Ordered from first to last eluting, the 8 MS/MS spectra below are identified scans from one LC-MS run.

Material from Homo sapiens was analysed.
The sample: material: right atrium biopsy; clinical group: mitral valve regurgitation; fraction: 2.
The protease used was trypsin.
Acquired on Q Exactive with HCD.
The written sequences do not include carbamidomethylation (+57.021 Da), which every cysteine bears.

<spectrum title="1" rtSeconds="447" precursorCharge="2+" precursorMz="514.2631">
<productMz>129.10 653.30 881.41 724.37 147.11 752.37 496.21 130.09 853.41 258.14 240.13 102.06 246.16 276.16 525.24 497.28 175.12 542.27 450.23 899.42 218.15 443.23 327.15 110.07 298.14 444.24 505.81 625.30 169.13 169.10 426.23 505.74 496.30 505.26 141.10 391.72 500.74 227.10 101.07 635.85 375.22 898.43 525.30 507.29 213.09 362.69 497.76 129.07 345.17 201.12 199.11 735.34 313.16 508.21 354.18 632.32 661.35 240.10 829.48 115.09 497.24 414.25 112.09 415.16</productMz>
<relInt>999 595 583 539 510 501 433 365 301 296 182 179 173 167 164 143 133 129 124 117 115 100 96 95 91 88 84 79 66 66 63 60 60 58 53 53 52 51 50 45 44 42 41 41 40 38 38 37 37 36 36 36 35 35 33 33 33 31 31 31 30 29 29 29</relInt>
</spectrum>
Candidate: [Gln->pyro-Glu]-QQREQVEK
Probability correct: 99%
Protein match: Splicing factor, proline- and glutamine-rich (SFPQ, P23246)
Residues: 503-510
Protein's organism: Homo sapiens
Order not shown by the fragments: Q1-Q2
Ions assigned: imm(Q) at 101.07 | imm(E) at 102.06 | imm(R-NH3) at 112.09 | y1-H2O at 129.10 | y1-NH3 at 130.09 | y1 at 147.11 | b2 at 240.10 | y2-H2O at 258.14 | y2 at 276.16 | b5^2 at 327.15 | y3 at 375.22 | a4 at 497.24 | precursor-H2O^2 at 505.26 | precursor-NH3^2 at 505.74 | b4-NH3 at 508.21 | b4 at 525.24 | internal-QREQ at 542.27 | a5 at 625.30 | y5 at 632.32 | b5 at 653.30 | a6 at 724.37 | b6-NH3 at 735.34 | b6 at 752.37 | a7 at 853.41 | b7 at 881.41

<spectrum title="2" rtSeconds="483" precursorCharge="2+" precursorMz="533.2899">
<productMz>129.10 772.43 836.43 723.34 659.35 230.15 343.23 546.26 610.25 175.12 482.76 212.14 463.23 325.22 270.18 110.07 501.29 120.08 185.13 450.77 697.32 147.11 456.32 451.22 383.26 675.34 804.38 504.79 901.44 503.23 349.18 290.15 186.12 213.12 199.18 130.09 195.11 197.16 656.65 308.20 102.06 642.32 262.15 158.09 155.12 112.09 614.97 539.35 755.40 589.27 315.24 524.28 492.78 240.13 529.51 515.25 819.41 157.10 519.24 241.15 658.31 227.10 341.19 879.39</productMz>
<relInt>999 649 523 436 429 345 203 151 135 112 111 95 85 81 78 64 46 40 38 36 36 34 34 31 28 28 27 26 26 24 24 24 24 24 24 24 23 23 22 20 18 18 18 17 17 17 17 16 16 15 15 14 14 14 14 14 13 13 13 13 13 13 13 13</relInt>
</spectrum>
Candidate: TKILM[Oxidation]NSSR
Probability correct: 99%
Protein match: Elongation factor G, mitochondrial (GFM1, Q96RP9)
Residues: 339-347
Protein's organism: Homo sapiens
Order not shown by the fragments: none
Ions assigned: imm(R-NH3) at 112.09 | y1-NH3 at 158.09 | y1 at 175.12 | b2-H2O at 212.14 | b2-NH3 at 213.12 | b2 at 230.15 | y2 at 262.15 | a3 at 315.24 | b3-H2O at 325.22 | b3 at 343.23 | y3 at 349.18 | y8-CH4SO^2 at 450.77 | b4 at 456.32 | y4 at 463.23 | y8^2 at 482.76 | precursor-CH4SO^2 at 501.29 | precursor-H2O^2 at 524.28 | b5-CH4SO at 539.35 | y5-CH4SO at 546.26 | y6-CH4SO at 659.35 | y6 at 723.34 | y7-CH4SO at 772.43 | y7-NH3 at 819.41 | y7 at 836.43

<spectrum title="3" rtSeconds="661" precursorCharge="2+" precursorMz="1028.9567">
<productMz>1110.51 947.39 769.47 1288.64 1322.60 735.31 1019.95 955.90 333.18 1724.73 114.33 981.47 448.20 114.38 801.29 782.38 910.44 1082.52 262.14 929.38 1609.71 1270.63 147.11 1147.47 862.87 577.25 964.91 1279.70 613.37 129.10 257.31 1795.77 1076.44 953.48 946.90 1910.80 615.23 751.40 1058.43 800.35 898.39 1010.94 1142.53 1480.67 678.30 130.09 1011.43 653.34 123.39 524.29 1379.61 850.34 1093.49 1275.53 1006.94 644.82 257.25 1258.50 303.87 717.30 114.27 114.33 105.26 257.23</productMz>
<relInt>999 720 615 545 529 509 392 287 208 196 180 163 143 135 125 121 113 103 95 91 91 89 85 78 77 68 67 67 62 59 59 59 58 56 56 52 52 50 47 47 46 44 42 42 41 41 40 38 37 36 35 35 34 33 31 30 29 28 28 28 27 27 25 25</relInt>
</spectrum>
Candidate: [Gln->pyro-Glu]-QKQREEQAEPDGTEDADK
Probability correct: 99%
Protein match: Myosin-6 (MYH6, P13533)
Residues: 367-384
Protein's organism: Homo sapiens
Order not shown by the fragments: Q1-R4
Ions assigned: y1-H2O at 129.10 | y1-NH3 at 130.09 | y1 at 147.11 | y2 at 262.14 | y3 at 333.18 | y4 at 448.20 | b4 at 524.29 | y5 at 577.25 | internal-PDGTED at 615.23 | b5 at 653.34 | y6 at 678.30 | y7-H2O at 717.30 | y7 at 735.31 | b6 at 782.38 | y8 at 850.34 | b15^2 at 862.87 | b16^2 at 898.39 | b7 at 910.44 | y9-H2O at 929.38 | b17-H2O^2 at 946.90 | y9 at 947.39 | a8 at 953.48 | b17^2 at 955.90 | b8 at 981.47 | precursor-H2O^2 at 1019.95 | y10-H2O at 1058.43 | y10 at 1076.44 | a9 at 1082.52 | b9-NH3 at 1093.49 | b9 at 1110.51 | y11 at 1147.47 | y12-NH3 at 1258.50 | y12 at 1275.53 | b11 at 1322.60 | b12 at 1379.61 | b13 at 1480.67 | b14 at 1609.71 | b15 at 1724.73 | b16 at 1795.77 | b17 at 1910.80

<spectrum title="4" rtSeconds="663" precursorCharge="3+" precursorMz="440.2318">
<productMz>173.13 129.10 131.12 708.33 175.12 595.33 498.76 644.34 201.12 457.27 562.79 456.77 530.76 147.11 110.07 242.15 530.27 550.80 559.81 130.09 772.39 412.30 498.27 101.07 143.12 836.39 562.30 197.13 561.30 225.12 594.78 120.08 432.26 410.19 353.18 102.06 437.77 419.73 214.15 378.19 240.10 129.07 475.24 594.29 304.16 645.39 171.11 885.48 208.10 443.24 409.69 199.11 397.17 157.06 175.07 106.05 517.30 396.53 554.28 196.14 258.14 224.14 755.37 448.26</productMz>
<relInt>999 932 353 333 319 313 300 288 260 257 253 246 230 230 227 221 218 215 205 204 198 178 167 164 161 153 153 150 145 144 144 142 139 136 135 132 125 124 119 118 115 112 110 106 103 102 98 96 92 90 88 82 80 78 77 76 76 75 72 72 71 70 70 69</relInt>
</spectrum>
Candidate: LQQLQM[Oxidation]EKER
Probability correct: 99%
Protein match: Transcriptional coactivator YAP1 (YAP1, P46937)
Residues: 308-317
Protein's organism: Homo sapiens
Order not shown by the fragments: L1-Q2
Ions assigned: imm(Q) at 101.07 | imm(E) at 102.06 | y1 at 175.12 | a2 at 214.15 | b2-H2O at 224.14 | b2-NH3 at 225.12 | b2 at 242.15 | y2 at 304.16 | b3-NH3 at 353.18 | y6-H2O^2 at 409.69 | y6-NH3^2 at 410.19 | y3 at 432.26 | y7-CH4SO^2 at 443.24 | y7^2 at 475.24 | internal-QQLQ at 498.27 | y8-H2O^2 at 530.27 | y8-NH3^2 at 530.76 | y4 at 561.30 | y9-H2O^2 at 594.29 | y9-NH3^2 at 594.78 | y5-CH4SO at 644.34 | y5 at 708.33 | y6-CH4SO at 772.39 | y6 at 836.39 | y7-CH4SO at 885.48

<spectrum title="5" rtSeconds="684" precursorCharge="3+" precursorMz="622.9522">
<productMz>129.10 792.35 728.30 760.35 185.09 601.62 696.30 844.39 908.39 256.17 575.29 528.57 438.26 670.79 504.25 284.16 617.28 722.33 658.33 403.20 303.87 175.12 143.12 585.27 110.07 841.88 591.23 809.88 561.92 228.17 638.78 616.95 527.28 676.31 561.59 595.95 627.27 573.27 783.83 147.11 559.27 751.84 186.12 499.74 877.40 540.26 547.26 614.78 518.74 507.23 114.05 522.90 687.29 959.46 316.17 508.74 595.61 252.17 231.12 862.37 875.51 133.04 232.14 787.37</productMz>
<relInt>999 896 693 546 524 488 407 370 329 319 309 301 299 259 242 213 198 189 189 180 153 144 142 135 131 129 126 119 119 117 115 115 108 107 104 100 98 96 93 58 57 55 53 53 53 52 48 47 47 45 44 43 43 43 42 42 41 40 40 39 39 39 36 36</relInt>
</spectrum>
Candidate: [Acetyl]-AAVKDSCGKGEM[Oxidation]ATGNGR
Probability correct: 99%
Protein match: Prefoldin subunit 3 (VBP1, P61758)
Residues: 2-19
Protein's organism: Homo sapiens
Order not shown by the fragments: G15-N16
Ions assigned: b1 at 114.05 | imm(C(cam)) at 133.04 | y1 at 175.12 | b2 at 185.09 | internal-GK at 186.12 | internal-VK at 228.17 | y2 at 232.14 | a3 at 256.17 | b3 at 284.16 | y4 at 403.20 | b10-H2O^2 at 499.74 | y5 at 504.25 | b10^2 at 508.74 | y10^2 at 518.74 | b5 at 527.28 | y15^3 at 528.57 | y11^2 at 547.26 | y16^3 at 561.59 | y16^3 isotope at 561.92 | b11^2 at 573.27 | y6 at 575.29 | y17^3 at 585.27 | precursor-CH4SO^3 at 601.62 | precursor-H2O^3 at 616.95 | precursor-NH3^3 at 617.28 | y12^2 at 627.27 | y13-CH4SO^2 at 638.78 | y7-CH4SO at 658.33 | y13^2 at 670.79 | y14-CH4SO^2 at 696.30 | y7 at 722.33 | y14^2 at 728.30 | y15-CH4SO^2 at 760.35 | y15-NH3^2 at 783.83 | y8-CH4SO at 787.37 | y15^2 at 792.35 | y16-CH4SO^2 at 809.88 | y16^2 at 841.88 | y9-CH4SO at 844.39 | y17^2 at 877.40 | y9 at 908.39 | b9 at 959.46

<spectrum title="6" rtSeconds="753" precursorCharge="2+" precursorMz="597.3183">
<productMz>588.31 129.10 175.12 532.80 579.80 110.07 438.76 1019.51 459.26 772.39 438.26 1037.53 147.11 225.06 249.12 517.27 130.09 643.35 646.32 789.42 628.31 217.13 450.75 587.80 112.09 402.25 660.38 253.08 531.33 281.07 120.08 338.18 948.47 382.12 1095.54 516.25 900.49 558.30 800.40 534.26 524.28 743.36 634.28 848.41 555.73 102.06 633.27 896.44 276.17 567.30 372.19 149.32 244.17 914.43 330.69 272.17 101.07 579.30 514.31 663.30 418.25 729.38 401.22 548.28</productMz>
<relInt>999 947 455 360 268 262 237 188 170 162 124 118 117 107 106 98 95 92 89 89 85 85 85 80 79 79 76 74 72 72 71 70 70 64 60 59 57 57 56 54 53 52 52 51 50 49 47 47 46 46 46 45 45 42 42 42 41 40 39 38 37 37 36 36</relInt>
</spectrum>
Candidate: EFKEEISRR
Probability correct: 99%
Protein match: Ubiquilin-4 (UBQLN4, Q9NRR5)
Residues: 36-44
Protein's organism: Homo sapiens
Order not shown by the fragments: S7-R8
Ions assigned: a1 at 102.06 | imm(R-NH3) at 112.09 | imm(F) at 120.08 | y1 at 175.12 | a2 at 249.12 | internal-FK at 276.17 | y5^2 at 330.69 | y3-NH3 at 401.22 | y3 at 418.25 | y7-NH3^2 at 450.75 | y7^2 at 459.26 | y4-NH3 at 514.31 | b4-H2O at 516.25 | y8-NH3^2 at 524.28 | y4 at 531.33 | y8^2 at 532.80 | b4 at 534.26 | precursor-H2O^2 at 588.31 | y5-NH3 at 643.35 | y5 at 660.38 | b5 at 663.30 | y6-NH3 at 772.39 | y6 at 789.42 | y7-NH3 at 900.49 | b8 at 1019.51

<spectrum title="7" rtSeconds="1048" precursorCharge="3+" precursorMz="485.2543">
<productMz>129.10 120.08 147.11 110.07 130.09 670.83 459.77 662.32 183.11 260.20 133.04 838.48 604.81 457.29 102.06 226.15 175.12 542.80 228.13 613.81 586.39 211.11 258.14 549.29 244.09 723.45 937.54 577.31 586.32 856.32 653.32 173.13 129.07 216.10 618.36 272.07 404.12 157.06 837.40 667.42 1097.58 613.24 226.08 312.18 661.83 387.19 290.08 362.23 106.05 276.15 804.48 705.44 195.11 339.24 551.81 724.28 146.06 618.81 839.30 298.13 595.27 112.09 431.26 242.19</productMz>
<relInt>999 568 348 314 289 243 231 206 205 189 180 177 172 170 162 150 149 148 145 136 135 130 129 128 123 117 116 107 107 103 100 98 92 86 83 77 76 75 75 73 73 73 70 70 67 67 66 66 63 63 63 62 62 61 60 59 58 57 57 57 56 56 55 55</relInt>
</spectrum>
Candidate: LNECVDHTPKLK
Probability correct: 99%
Protein match: Glutathione S-transferase omega-1 (GSTO1, P78417)
Residues: 189-200
Protein's organism: Homo sapiens
Order not shown by the fragments: T8-K10
Ions assigned: imm(E) at 102.06 | imm(H) at 110.07 | y1-H2O at 129.10 | y1-NH3 at 130.09 | imm(C(cam)) at 133.04 | y1 at 147.11 | b2-NH3 at 211.11 | b2 at 228.13 | y2-H2O at 242.19 | y2 at 260.20 | internal-PKL at 339.24 | y6^2 at 362.23 | internal-NEC at 404.12 | y9^2 at 549.29 | y5 at 586.39 | y10-H2O^2 at 604.81 | y10^2 at 613.81 | y11-H2O^2 at 661.83 | y11-NH3^2 at 662.32 | y11^2 at 670.83 | y6-H2O at 705.44 | y6 at 723.45 | y7 at 838.48 | y8 at 937.54 | y9 at 1097.58

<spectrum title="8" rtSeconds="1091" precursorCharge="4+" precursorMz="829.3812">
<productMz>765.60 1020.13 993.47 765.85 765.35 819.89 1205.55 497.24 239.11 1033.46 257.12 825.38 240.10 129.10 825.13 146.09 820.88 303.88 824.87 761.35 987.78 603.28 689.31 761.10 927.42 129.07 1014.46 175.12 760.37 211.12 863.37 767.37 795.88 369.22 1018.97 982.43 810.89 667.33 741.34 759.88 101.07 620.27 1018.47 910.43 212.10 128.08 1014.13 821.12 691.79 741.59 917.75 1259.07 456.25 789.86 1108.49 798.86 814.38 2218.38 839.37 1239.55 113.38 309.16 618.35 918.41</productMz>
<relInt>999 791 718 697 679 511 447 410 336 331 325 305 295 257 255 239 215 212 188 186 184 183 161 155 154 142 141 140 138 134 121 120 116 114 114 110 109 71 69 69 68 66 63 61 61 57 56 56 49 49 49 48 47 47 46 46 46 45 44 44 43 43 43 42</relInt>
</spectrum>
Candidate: QQPPNSFSQQHSETQGAEKPDPESSHSPPR
Probability correct: 99%
Protein match: Ubiquinone biosynthesis protein COQ9, mitochondrial (COQ9, O75208)
Residues: 52-81
Protein's organism: Homo sapiens
Order not shown by the fragments: P4-F7, S8-Q9, Q10-H11, S12-E13, G16-E18, P22-E23, S24-H26
Ions assigned: a1 at 101.07 | internal-GA at 129.07 | y1 at 175.12 | internal-PN at 212.10 | b2-H2O at 239.11 | b2-NH3 at 240.10 | b2 at 257.12 | internal-PPN at 309.16 | y3 at 369.22 | y4 at 456.25 | y9^2 at 497.24 | y11^2 at 603.28 | y12^2 at 667.33 | y28^4 at 765.35 | y28^4 isotope at 765.60 | y28^4 2nd isotope at 765.85 | y7 at 767.37 | y15^2 at 795.88 | b14^2 at 798.86 | precursor-H2O^4 at 824.87 | precursor-NH3^4 at 825.13 | precursor-NH3^4 isotope at 825.38 | y23^3 at 839.37 | y17^2 at 910.43 | b18-H2O^2 at 982.43 | y27^3 at 987.78 | y9 at 993.47 | b9 at 1014.46 | y19^2 at 1018.47 | y19^2 isotope at 1018.97 | y28^3 at 1020.13 | y10 at 1108.49 | y11 at 1205.55